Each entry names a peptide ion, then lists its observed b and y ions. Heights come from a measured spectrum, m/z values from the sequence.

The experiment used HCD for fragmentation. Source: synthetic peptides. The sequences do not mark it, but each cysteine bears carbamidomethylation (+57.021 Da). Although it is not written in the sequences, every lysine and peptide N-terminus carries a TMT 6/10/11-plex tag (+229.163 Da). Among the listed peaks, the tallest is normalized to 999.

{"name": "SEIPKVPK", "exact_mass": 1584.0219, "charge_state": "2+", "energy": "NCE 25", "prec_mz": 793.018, "peakList": [[317.202, 40, "b1"], [376.276, 30, "y1"], [446.245, 300, "b2"], [473.328, 789, "y2"], [513.857, 529, "y5^2"], [556.858, 170, "b6^2"], [559.329, 859, "b3"], [570.399, 250, "y6^2"], [572.397, 120, "y3"], [605.384, 20, "b7^2"], [634.921, 80, "y7^2"], [1013.640, 130, "b5"], [1026.708, 999, "y5"], [1112.708, 679, "b6"], [1139.792, 190, "y6"], [1268.834, 50, "y7"]]}

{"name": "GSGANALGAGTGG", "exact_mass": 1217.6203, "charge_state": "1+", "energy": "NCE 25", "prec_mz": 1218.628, "peakList": [[287.192, 30, "b1"], [374.224, 70, "b2"], [419.188, 20, "y6"], [431.245, 40, "b3"], [502.282, 150, "b4"], [532.273, 40, "y7"], [603.310, 10, "y8"], [616.325, 270, "b5"], [687.362, 529, "b6"], [717.353, 20, "y9"], [800.446, 999, "b7"], [845.411, 10, "y11"], [857.468, 340, "b8"], [928.505, 579, "b9"], [932.443, 20, "y12"], [985.526, 200, "b10"], [1086.574, 320, "b11"], [1143.596, 110, "b12"]]}

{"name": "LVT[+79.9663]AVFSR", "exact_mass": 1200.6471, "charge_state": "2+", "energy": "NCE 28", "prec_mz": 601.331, "peakList": [[175.119, 240, "y1"], [262.151, 150, "y2"], [343.254, 390, "b1"], [409.219, 519, "y3"], [442.323, 210, "b2"], [508.288, 110, "y4"], [579.325, 999, "y5"], [623.337, 100, "b3"], [694.374, 50, "b4"], [760.339, 20, "y6"], [793.442, 300, "b5"], [940.511, 70, "b6"]]}

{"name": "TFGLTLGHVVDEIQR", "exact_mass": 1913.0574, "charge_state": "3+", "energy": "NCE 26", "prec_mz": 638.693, "peakList": [[175.119, 48, "y1"], [416.262, 48, "y3"], [498.267, 285, "y8^2"], [526.778, 190, "y9^2"], [528.806, 999, "b8^2"], [545.304, 190, "y4"], [578.340, 619, "b9^2"], [583.320, 48, "y10^2"], [627.874, 238, "b10^2"], [648.392, 95, "b4"], [660.331, 238, "y5"], [685.388, 238, "b11^2"], [749.440, 190, "b5"], [749.909, 143, "b12^2"], [759.400, 809, "y6"], [806.451, 48, "b13^2"], [858.468, 428, "y7"], [862.524, 95, "b6"], [870.480, 95, "b14^2"], [919.545, 380, "b7"], [995.527, 48, "y8"], [1052.548, 95, "y9"]]}

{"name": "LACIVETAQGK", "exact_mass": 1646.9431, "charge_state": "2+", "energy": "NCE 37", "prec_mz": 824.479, "peakList": [[343.254, 889, "b1"], [376.276, 400, "y1"], [414.291, 589, "b2"], [433.297, 619, "y2"], [561.356, 380, "y3"], [574.322, 999, "b3"], [632.393, 350, "y4"], [687.406, 689, "b4"], [733.441, 430, "y5"], [786.474, 420, "b5"], [862.483, 390, "y6"], [915.517, 380, "b6"], [961.552, 340, "y7"], [1016.565, 200, "b7"], [1074.636, 110, "y8"], [1087.602, 90, "b8"], [1215.661, 80, "b9"], [1234.666, 110, "y9"], [1272.682, 40, "b10"], [1305.703, 160, "y10"]]}

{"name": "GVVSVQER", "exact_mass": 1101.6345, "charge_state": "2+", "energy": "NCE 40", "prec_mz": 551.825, "peakList": [[175.119, 999, "y1"], [287.192, 250, "b1"], [304.162, 70, "y2"], [386.260, 360, "b2"], [432.220, 60, "y3"], [485.328, 410, "b3"], [531.289, 70, "y4"], [572.361, 849, "b4"], [618.321, 170, "y5"], [671.429, 440, "b5"], [717.389, 220, "y6"], [799.488, 290, "b6"], [816.457, 90, "y7"], [928.530, 200, "b7"]]}

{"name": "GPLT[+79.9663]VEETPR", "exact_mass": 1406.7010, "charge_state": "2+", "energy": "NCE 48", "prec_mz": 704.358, "peakList": [[175.119, 949, "y1"], [272.172, 719, "y2"], [287.192, 999, "b1"], [373.219, 270, "y3"], [384.244, 180, "b2"], [497.328, 370, "b3"], [502.262, 210, "y4"], [631.305, 50, "y5"], [730.373, 50, "y6"]]}

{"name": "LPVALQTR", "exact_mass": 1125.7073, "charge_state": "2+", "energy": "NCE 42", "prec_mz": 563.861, "peakList": [[175.119, 460, "y1"], [276.167, 110, "y2"], [343.254, 969, "b1"], [392.737, 90, "y7^2"], [404.225, 60, "y3"], [440.307, 100, "b2"], [517.309, 70, "y4"], [539.375, 240, "b3"], [588.346, 150, "y5"], [610.413, 450, "b4"], [687.415, 70, "y6"], [723.497, 120, "b5"], [784.468, 999, "y7"], [851.555, 50, "b6"]]}

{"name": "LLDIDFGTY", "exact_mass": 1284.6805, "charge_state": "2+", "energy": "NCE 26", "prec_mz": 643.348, "peakList": [[182.081, 240, "y1"], [283.129, 160, "y2"], [340.150, 40, "y3"], [456.338, 20, "b2"], [571.365, 170, "b3"], [684.449, 160, "b4"], [799.476, 999, "b5"], [946.545, 509, "b6"], [1003.566, 509, "b7"], [1104.614, 160, "b8"]]}

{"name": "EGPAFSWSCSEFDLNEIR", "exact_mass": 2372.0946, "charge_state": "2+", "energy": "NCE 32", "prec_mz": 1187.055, "peakList": [[175.119, 350, "y1"], [288.203, 420, "y2"], [359.213, 619, "b1"], [416.234, 320, "b2"], [417.246, 80, "y3"], [513.287, 50, "b3"], [531.289, 100, "y4"], [584.324, 300, "b4"], [644.373, 999, "y5"], [731.393, 400, "b5"], [759.400, 90, "y6"], [818.425, 260, "b6"], [906.468, 140, "y7"], [979.441, 20, "y16^2"], [1004.504, 130, "b7"], [1007.952, 60, "y17^2"], [1035.510, 40, "y8"], [1091.536, 90, "b8"], [1122.543, 70, "y9"], [1251.567, 50, "b9"], [1282.573, 50, "y10"], [1338.599, 40, "b10"], [1369.605, 140, "y11"], [1467.641, 60, "b11"], [1555.685, 70, "y12"], [1614.710, 20, "b12"], [1642.717, 90, "y13"], [1729.737, 80, "b13"], [1789.785, 20, "y14"]]}

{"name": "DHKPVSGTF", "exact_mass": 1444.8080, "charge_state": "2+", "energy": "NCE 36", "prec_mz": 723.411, "peakList": [[166.086, 80, "y1"], [267.134, 50, "y2"], [345.197, 999, "b1"], [411.187, 50, "y4"], [468.787, 230, "b4^2"], [482.256, 450, "b2"], [518.321, 579, "b5^2"], [561.837, 300, "b6^2"], [590.348, 430, "b7^2"], [607.309, 370, "y6"], [640.872, 200, "b8^2"], [839.514, 300, "b3"], [936.567, 30, "b4"], [964.567, 410, "y7"], [1035.635, 40, "b5"], [1101.625, 430, "y8"]]}

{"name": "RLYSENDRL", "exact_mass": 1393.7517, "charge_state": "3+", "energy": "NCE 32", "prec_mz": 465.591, "peakList": [[132.102, 133, "y1"], [193.639, 200, "b1^2"], [288.203, 666, "y2"], [331.713, 67, "b3^2"], [375.229, 67, "b4^2"], [403.230, 67, "y3"], [439.750, 266, "b5^2"], [496.772, 266, "b6^2"], [517.273, 266, "y4"], [554.285, 999, "b7^2"], [646.315, 133, "y5"], [733.348, 200, "y6"]]}